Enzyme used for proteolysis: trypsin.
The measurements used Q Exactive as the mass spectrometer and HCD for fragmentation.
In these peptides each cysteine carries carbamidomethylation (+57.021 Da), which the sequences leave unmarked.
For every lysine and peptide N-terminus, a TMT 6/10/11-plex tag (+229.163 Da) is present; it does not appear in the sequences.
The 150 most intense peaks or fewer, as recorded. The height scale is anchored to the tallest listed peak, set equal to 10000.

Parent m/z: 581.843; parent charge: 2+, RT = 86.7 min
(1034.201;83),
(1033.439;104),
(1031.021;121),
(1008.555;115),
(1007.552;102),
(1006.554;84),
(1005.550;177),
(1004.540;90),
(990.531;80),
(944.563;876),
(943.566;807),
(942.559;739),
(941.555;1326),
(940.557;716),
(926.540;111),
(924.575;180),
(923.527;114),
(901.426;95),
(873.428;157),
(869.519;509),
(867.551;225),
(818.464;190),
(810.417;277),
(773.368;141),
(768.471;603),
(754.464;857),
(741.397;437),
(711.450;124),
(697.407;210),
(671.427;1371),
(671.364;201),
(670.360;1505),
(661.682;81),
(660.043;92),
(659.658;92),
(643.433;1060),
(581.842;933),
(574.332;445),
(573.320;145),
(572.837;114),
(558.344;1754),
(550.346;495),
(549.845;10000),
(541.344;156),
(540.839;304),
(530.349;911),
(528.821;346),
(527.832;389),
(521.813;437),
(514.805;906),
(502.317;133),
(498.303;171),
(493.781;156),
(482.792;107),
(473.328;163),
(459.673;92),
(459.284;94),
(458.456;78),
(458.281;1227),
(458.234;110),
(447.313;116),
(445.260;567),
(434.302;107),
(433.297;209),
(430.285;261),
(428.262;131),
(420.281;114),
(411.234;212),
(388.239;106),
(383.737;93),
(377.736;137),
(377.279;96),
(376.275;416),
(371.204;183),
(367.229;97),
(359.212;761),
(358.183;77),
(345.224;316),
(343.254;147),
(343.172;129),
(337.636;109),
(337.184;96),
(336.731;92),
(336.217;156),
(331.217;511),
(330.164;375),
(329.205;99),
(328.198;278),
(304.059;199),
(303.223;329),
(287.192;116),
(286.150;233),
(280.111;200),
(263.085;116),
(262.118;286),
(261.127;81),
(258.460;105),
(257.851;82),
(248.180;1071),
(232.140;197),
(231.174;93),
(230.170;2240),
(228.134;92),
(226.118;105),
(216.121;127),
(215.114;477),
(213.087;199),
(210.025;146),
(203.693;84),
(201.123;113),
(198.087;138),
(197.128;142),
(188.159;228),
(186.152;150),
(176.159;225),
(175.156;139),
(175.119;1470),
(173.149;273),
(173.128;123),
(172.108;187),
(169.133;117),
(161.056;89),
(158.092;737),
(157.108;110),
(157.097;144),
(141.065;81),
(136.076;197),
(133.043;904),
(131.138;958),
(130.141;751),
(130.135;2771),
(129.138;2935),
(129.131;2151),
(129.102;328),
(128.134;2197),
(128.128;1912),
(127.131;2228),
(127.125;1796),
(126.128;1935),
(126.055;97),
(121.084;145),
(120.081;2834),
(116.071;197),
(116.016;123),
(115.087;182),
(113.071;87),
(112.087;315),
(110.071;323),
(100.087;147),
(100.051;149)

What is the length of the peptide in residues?
Residues: 9.

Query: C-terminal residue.
R = arginine.

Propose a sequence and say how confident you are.
* TGGIIM[Oxidation]LGR 0.99

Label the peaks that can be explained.
549.845 = prec-CH4SO^2, 129.138 = reporter ion, 130.135 = reporter ion, 230.170 = whole tag, 127.131 = reporter ion, 128.134 = reporter ion, 129.131 = reporter ion, 126.128 = reporter ion, 128.128 = reporter ion, 127.125 = reporter ion, 558.344 = b4, 175.119 = y1, 671.427 = b5, 643.433 = a5, 131.138 = reporter ion, 581.842 = prec^2, 530.349 = a4, 754.464 = b6-CH4SO, 130.141 = reporter ion, 158.092 = y1-NH3, 768.471 = y8-CH4SO, 445.260 = b3, 331.217 = b1, 550.346 = prec-CH4SO^2 isotope, 215.114 = y2-NH3, 303.223 = a1, 345.224 = y3, 112.087 = imm(R-NH3), 328.198 = y3-NH3, 867.551 = b7-CH4SO, 232.140 = y2, 818.464 = b6, 924.575 = b8-CH4SO, 541.344 = y5-CH4SO, 428.262 = y4-CH4SO, 711.450 = y7-CH4SO, 572.837 = prec-H2O^2, 157.108 = y1-H2O, 388.239 = b2, 231.174 = whole tag isotope

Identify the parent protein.
Acetoacetyl-CoA synthetase (Aacs, Q9D2R0), residues 531 to 539.

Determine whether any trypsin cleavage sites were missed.
None present.